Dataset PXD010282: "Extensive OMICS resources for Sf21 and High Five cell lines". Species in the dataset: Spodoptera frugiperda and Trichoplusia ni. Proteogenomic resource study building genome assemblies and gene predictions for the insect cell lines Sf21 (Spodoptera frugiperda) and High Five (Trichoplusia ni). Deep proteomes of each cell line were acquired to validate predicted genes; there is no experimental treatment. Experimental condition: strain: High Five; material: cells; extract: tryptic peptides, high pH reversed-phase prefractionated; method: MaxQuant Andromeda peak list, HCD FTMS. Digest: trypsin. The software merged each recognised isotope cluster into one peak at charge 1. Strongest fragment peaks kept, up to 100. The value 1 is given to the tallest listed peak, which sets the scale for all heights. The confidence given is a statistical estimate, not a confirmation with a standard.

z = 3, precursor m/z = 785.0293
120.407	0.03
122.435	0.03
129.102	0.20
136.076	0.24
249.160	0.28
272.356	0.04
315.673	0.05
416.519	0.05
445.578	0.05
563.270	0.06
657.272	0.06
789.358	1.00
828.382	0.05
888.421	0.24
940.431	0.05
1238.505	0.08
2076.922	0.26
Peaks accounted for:
m/z 563.270: y4
m/z 789.358: y6 +PE
m/z 888.421: y7 +V
m/z 2076.922: y17
m/z 1238.505: b10
m/z 249.160: a2
m/z 136.076: immonium Y
Possible sequences:
1. YLEESSHYNDVKVPEEMQR [probable]
Modified residues: none; Chemical formula: C101H153N27O36S; Monoisotopic mass: 2352.0692 Da; Precursor error: -1.3 ppm; Intensity explained: 78%; Measured neutral mass: 2352.066 Da